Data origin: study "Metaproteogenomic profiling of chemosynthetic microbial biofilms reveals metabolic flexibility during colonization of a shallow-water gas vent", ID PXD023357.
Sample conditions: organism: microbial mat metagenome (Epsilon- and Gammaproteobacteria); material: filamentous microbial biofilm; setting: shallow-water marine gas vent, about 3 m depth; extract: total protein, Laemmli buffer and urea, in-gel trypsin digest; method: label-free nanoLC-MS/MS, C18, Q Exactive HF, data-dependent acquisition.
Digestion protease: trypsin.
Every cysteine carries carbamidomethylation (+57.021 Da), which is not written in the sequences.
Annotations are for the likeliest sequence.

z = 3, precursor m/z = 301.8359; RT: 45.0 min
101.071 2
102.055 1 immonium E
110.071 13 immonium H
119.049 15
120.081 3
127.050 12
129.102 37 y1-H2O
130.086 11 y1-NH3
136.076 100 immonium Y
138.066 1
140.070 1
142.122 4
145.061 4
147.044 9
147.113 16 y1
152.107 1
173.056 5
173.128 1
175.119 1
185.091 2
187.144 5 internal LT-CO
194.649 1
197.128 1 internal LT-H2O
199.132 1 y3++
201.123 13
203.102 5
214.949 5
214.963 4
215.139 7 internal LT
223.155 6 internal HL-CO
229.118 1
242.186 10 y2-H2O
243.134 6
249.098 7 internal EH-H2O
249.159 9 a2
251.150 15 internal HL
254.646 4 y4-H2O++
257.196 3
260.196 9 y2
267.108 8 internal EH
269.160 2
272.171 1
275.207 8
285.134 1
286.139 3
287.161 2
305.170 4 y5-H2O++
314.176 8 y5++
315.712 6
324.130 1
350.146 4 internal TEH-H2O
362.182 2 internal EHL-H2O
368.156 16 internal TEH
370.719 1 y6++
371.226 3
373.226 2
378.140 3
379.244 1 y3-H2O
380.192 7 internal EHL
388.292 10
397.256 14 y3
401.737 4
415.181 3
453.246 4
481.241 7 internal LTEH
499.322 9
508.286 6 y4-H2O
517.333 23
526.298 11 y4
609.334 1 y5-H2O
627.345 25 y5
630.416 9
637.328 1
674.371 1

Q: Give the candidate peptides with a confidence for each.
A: YLTEHLK (confident, 99%)

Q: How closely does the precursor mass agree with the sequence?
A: The m/z calculates to 301.8360, so the error is -0.3 ppm.

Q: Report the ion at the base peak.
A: You are looking at immonium Y at m/z 136.076, which corresponds to the immonium ion of tyrosine.